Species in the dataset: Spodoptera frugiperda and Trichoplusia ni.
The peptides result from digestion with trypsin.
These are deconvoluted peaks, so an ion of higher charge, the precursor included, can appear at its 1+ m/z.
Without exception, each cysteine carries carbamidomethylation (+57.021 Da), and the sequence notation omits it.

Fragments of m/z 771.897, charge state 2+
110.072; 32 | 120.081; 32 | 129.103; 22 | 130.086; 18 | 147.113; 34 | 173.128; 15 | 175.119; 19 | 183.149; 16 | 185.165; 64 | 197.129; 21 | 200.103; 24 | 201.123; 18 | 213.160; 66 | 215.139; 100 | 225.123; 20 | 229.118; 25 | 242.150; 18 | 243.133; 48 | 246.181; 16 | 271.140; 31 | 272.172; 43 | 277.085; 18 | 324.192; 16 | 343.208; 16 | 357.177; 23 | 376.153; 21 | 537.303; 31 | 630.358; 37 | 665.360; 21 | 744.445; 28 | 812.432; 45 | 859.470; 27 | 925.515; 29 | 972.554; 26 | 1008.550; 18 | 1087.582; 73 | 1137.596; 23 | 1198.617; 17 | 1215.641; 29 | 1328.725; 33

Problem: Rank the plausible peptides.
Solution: EIVEM[+15.9949]LFQSGFVK (almost certain, 99%)

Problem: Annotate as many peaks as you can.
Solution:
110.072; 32 [?] | 120.081; 32 [imm(F)] | 129.103; 22 [y1-H2O] | 130.086; 18 [y1-NH3] | 147.113; 34 [y1] | 173.128; 15 [?] | 175.119; 19 [?] | 183.149; 16 [?] | 185.165; 64 [?] | 197.129; 21 [?] | 200.103; 24 [?] | 201.123; 18 [?] | 213.160; 66 [?] | 215.139; 100 [a2] | 225.123; 20 [b2-H2O] | 229.118; 25 [?] | 242.150; 18 [?] | 243.133; 48 [b2] | 246.181; 16 [y2] | 271.140; 31 [?] | 272.172; 43 [?] | 277.085; 18 [?] | 324.192; 16 [b3-H2O] | 343.208; 16 [?] | 357.177; 23 [?] | 376.153; 21 [int(VEM[+15.9949])] | 537.303; 31 [y5] | 630.358; 37 [?] | 665.360; 21 [y6] | 744.445; 28 [?] | 812.432; 45 [y7] | 859.470; 27 [?] | 925.515; 29 [y8] | 972.554; 26 [?] | 1008.550; 18 [y9-CH4SO] | 1087.582; 73 [?] | 1137.596; 23 [y10-CH4SO] | 1198.617; 17 [?] | 1215.641; 29 [?] | 1328.725; 33 [?]